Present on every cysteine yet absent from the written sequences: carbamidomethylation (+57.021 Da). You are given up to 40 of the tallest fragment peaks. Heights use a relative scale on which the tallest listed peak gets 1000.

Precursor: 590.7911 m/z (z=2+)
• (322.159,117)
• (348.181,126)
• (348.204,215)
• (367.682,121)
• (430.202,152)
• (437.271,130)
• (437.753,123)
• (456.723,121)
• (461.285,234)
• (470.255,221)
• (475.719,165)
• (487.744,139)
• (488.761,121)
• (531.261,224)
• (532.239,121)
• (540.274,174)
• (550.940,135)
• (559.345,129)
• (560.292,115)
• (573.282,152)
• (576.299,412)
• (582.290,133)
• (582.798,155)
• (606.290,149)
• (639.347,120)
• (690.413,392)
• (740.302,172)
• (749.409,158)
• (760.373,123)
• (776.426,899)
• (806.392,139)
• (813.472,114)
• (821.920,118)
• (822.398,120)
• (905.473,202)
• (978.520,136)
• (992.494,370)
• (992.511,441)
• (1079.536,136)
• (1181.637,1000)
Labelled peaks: 461.285 is y4, 576.299 is y5, 776.426 is y7, 905.473 is y8, 992.494 is y9, 1079.536 is y10, 540.274 is y10^2, 487.744 is y9-H2O^2, 531.261 is y10-H2O^2, 582.290 is precursor-NH3^2, 430.202 is DINS internal
Likeliest peptide: TSSESLDINSK
Conf.: almost certain
Modifications: none; Precursor error: +4.9 ppm; Matched intensity: 36%; Bond coverage: 6 of 10; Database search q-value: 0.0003; Observed mass: 1179.568 Da; Residues whose order the peaks leave open: S5-L6, I8-K11

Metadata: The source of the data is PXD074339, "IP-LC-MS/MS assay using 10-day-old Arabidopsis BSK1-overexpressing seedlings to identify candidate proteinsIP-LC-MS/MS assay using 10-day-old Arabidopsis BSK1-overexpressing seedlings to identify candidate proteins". Organism: Arabidopsis thaliana. Conditions of this sample: material: seedlings; time: 10 days; extract: anti-GFP immunoprecipitation. Enzymatic digestion was performed using trypsin. The measurements used timsTOF Pro as the mass spectrometer and CID for fragmentation.